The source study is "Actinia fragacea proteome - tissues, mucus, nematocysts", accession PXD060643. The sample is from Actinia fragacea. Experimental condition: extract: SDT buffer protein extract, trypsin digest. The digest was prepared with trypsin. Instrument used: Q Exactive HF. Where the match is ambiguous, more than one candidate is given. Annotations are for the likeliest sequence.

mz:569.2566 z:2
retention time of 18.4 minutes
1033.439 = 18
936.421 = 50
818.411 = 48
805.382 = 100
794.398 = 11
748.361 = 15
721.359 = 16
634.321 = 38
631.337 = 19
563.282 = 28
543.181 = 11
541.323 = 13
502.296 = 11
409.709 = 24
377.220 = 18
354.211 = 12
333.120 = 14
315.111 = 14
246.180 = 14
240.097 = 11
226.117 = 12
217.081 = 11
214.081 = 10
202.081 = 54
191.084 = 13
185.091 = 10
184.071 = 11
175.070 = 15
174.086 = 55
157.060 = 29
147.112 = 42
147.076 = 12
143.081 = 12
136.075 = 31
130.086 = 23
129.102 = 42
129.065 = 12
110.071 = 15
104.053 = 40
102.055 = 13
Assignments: y1 +K (147.112); y2 +V (246.180); y3 +M (377.220); y5 +GE (563.282); y6 +A (634.321); y7 +N (748.361); y8 +G (805.382); y9 +M (936.421); b2 +NS (202.081); b3 +M (333.120); y1-H2O (129.102); y1-NH3 (130.086); b2-H2O (184.071); b3-H2O (315.111); a2 (174.086); AG internal (129.065); Imm-E (102.055); Imm-M (104.053)
Match: NSMGNAGEMVK, probability 99%
Modifications: none | Formula: C44H76N14O17S2 | Calculated monoisotopic mass: 1136.4954 Da | Intensity explained: 62% | Backbone bonds with an ion: 8 of 10 | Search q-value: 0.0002 | Observed mass: 1136.499 Da | Peptide ends: one end was not made by the enzyme | Order not shown by the fragments: N1-S2, G7-E8